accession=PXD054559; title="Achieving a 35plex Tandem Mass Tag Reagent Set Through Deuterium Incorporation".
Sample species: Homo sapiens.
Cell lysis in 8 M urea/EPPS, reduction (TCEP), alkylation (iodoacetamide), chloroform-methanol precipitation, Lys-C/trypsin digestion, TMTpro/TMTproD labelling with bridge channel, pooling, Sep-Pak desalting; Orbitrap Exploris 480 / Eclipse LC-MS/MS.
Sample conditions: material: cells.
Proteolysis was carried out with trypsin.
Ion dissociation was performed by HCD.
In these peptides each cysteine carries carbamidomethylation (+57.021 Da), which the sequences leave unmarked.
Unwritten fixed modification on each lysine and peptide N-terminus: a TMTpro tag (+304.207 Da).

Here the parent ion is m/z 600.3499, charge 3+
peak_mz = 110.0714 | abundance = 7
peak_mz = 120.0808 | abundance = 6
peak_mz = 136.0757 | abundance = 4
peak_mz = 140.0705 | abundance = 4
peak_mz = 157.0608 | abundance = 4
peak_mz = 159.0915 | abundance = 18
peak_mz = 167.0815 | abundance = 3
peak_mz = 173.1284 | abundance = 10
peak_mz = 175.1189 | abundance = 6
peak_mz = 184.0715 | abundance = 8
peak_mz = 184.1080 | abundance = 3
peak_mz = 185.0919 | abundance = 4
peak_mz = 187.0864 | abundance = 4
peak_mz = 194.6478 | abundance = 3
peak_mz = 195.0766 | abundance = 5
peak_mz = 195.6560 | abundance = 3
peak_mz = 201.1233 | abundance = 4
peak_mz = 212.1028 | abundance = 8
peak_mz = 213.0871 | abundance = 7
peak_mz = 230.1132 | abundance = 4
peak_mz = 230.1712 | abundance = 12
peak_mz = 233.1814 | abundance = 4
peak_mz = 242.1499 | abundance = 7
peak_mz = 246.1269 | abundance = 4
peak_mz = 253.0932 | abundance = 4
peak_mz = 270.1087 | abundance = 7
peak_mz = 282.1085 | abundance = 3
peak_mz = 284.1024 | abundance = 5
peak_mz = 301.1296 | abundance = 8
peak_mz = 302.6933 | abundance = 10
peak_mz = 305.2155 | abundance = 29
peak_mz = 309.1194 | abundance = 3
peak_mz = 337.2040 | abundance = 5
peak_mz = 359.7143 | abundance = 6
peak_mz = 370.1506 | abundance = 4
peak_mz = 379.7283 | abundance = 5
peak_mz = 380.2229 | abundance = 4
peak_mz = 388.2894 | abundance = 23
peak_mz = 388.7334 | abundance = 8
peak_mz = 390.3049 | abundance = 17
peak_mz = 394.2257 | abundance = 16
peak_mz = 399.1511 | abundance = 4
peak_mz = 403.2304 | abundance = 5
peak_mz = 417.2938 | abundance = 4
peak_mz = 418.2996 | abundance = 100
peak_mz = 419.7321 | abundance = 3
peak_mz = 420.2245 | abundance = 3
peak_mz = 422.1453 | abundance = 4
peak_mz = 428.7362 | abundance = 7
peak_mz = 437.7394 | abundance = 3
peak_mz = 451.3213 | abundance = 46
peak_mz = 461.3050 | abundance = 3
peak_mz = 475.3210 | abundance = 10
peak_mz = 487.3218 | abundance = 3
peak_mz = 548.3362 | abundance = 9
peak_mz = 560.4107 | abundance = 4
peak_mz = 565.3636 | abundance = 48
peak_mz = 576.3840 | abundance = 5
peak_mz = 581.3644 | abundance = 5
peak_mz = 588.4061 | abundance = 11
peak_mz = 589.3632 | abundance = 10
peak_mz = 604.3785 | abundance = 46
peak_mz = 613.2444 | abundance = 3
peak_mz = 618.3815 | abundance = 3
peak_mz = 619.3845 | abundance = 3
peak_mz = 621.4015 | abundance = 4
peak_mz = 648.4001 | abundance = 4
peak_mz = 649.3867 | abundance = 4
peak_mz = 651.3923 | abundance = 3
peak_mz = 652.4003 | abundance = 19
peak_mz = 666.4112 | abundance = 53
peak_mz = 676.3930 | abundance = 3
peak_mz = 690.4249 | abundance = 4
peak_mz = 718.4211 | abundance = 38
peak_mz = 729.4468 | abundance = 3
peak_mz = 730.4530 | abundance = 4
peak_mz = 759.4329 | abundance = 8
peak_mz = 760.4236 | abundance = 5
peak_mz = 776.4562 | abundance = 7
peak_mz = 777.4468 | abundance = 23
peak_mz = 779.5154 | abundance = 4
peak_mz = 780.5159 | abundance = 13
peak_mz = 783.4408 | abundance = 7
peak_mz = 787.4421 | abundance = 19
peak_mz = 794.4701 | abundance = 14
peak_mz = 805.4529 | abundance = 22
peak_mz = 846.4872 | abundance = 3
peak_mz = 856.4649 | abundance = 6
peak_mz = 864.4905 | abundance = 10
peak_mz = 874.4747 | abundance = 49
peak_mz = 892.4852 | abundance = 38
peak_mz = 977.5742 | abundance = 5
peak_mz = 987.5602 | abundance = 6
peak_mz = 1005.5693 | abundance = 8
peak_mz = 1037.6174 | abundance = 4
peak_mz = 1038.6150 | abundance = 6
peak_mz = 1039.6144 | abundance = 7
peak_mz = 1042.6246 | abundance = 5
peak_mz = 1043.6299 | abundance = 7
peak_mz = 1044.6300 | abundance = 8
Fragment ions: 451.3213 = y1 +K, 565.3636 = y2 +N, 666.4112 = y3 +T, 794.4701 = y4 +Q, 418.2996 = b1 +I, 604.3785 = b2 +W, 718.4211 = b3 +N, 805.4529 = b4 +S, 892.4852 = b5 +S, 1005.5693 = b6 +L, 548.3362 = y2-NH3, 648.4001 = y3-H2O, 649.3867 = y3-NH3, 776.4562 = y4-H2O, 777.4468 = y4-NH3, 388.7334 = y4-H2O²⁺, 787.4421 = b4-H2O, 874.4747 = b5-H2O, 987.5602 = b6-H2O, 390.3049 = a1, 576.3840 = a2, 690.4249 = a3, 864.4905 = a5, 977.5742 = a6, 173.1284 = int. SL-CO, 201.1233 = int. SL, 212.1028 = int. QT-H2O, 230.1132 = int. QT, 242.1499 = int. LQ, 301.1296 = int. WN, 159.0915 = W immonium, 305.2155 = cleaved tag
Candidate: IWNSSLQTNK
Estimated probability: 99%
Chemical formula: C68[13C]14H133N17[15N]4O23
Calculated mass: 1798.0234 Da
Share of listed intensity explained: 63%
Cleavages seen: 9 of 9
Protein: Carnitine O-acetyltransferase (CRAT, P43155)
Species: Homo sapiens
Residues whose order the peaks leave open: none